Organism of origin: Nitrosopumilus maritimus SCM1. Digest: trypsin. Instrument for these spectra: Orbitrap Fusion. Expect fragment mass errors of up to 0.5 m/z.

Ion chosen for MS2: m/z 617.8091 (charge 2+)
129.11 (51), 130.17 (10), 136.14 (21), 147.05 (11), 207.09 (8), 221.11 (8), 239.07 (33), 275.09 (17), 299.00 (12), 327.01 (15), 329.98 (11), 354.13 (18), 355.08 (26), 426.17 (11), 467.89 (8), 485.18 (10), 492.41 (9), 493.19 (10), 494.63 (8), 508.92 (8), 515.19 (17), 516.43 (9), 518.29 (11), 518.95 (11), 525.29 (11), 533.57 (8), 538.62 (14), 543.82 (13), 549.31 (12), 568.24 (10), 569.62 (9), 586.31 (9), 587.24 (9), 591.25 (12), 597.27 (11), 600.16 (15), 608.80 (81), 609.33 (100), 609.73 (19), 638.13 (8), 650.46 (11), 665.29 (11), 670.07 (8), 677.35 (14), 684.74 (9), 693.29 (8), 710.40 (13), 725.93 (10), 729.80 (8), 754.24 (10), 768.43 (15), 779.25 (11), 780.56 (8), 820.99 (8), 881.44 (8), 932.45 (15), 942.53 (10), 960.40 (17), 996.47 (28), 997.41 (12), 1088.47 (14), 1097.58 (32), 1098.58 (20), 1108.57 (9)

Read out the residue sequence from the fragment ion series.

Precursor m/z 617.8091 at 2+ works out to 1233.604 Da neutral mass.

The y ladder begins at 19.018 (water plus a proton) and is read from the C-terminus:
y1 147.05: +128.03 = K/Q
y2 275.09: +128.04 = K/Q
y4 525.29: +250.20 = possibly H + L/I, or S + Y (order not shown)
y6 768.43: +243.14 = possibly D + K/Q, or E + N, or G + W, or R + S (order not shown)
y7 881.44: +113.01 = L/I
y8 996.47: +115.03 = D
y9 1097.58: +101.11 = T
Interval from the last y ion to the full peptide (MH+): 137.03 = H

In the b series, reading runs from the N-terminus and begins at a proton (1.007):
b2 239.07: +238.06 = possibly H + T (order not shown)
b3 354.13: +115.06 = D
b 710.40: +356.27 = a stretch of undetermined residues
b 960.40: +250.00 = possibly H + L/I, or S + Y (order not shown)
b 1088.47: +128.07 = K/Q
From the final b ion to the full peptide (MH+, water subtracted): 128.13 = K/Q

What the steps support is HTDL{243.14}{250.00}(K/Q)(K/Q); they leave the rest open. L is written for L/I.

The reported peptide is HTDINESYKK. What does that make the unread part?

Gap 243.14 -> NE (243.086)
Gap 250.00 -> SY (250.095)
Its calculated mass is 1233.599 Da, and the precursor gives 1233.604.

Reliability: 99%
Fragment matches: 147.05 [y1] | 275.09 [y2] | 525.29 [y4] | 768.43 [y6] | 881.44 [y7] | 996.47 [y8] | 1097.58 [y9] | 549.31 [y9(2+)] | 239.07 [b2] | 354.13 [b3] | 710.40 [b6] | 960.40 [b8] | 1088.47 [b9] | 129.11 [y1-H2O] | 221.11 [b2-H2O] | 693.29 [b6-NH3] | 779.25 [b7-H2O] | 932.45 [a8] | 608.80 [precursor-H2O(2+)] | 136.14 [imm Y] | 997.41 [y8 isotope] | 1098.58 [y9 isotope]